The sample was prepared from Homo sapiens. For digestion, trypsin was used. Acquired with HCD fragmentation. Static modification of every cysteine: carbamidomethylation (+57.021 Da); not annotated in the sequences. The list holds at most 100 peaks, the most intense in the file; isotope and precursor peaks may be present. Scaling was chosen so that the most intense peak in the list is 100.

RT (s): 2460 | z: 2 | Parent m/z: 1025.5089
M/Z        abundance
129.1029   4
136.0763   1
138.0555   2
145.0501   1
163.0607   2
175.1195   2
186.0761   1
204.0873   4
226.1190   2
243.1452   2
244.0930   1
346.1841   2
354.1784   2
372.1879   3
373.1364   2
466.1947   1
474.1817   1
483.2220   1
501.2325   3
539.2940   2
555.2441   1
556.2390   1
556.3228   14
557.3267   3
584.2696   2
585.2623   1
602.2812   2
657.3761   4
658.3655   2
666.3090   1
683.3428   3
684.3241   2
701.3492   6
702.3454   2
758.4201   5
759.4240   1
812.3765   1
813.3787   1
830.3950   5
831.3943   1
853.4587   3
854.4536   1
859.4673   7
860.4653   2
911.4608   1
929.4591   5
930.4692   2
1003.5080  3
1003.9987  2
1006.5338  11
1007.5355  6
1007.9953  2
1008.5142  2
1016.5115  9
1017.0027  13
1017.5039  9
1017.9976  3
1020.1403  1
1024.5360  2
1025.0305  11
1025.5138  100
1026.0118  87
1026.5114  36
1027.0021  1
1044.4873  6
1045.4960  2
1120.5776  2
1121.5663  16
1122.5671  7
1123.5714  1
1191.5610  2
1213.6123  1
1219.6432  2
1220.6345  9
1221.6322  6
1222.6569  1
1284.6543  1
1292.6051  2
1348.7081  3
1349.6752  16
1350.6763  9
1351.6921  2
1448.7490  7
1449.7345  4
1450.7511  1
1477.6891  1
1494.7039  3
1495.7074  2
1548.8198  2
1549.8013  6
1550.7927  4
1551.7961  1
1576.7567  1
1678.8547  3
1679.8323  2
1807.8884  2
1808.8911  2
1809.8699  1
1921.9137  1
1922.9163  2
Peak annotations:
* 175.1195 = y1
* 346.1841 = y3
* 556.3228 = y5
* 657.3761 = y6
* 758.4201 = y7
* 859.4673 = y8
* 1006.5338 = y9
* 1121.5663 = y10
* 1220.6345 = y11
* 1349.6752 = y12
* 1448.7490 = y13
* 1549.8013 = y14
* 1678.8547 = y15
* 1807.8884 = y16
* 1921.9137 = y17
* 243.1452 = b2
* 372.1879 = b3
* 501.2325 = b4
* 602.2812 = b5
* 701.3492 = b6
* 830.3950 = b7
* 929.4591 = b8
* 1044.4873 = b9
* 1191.5610 = b10
* 1292.6051 = b11
* 1494.7039 = b13
* 539.2940 = y5-NH3
* 226.1190 = b2-NH3
* 354.1784 = b3-H2O
* 483.2220 = b4-H2O
* 584.2696 = b5-H2O
* 585.2623 = b5-NH3
* 683.3428 = b6-H2O
* 684.3241 = b6-NH3
* 812.3765 = b7-H2O
* 911.4608 = b8-H2O
* 1477.6891 = b13-NH3
* 1016.5115 = p-H2O++
* 1017.0027 = p-NH3++
* 1025.5138 = p++
* 244.0930 = internal NE
* 373.1364 = internal NEE
* 474.1817 = internal NEET
* 557.3267 = y5 iso1
* 759.4240 = y7 iso1
* 813.3787 = b7-H2O iso1
* 831.3943 = b7 iso1
* 860.4653 = y8 iso1
* 930.4692 = b8 iso1
* 1007.5355 = y9 iso1
* 1017.5039 = p-NH3++ iso1
* 1017.9976 = p-NH3++ iso2
* 1026.0118 = p++ iso1
* 1026.5114 = p++ iso2
* 1045.4960 = b9 iso1
* 1122.5671 = y10 iso1
* 1123.5714 = y10 iso2
* 1221.6322 = y11 iso1
* 1350.6763 = y12 iso1
* 1495.7074 = b13 iso1
* 1550.7927 = y14 iso1
* 1551.7961 = y14 iso2
* 1808.8911 = y16 iso1
* 1922.9163 = y17 iso1
Proposed peptide: KNEETVEVN(deam)FTTTPLGNR
Est. probability: 99%
Other possibilities: none in contention
Formula: C87H140N24O33
Monoisotopic mass: 2049.0015 Da
Error: +0.9 ppm
Intensity explained: 87%
Cleavages seen: 15 of 17
Organism: Homo sapiens
Observed mass: 2049.003 Da
Residues the ladder does not order: P14-L15, G16-N17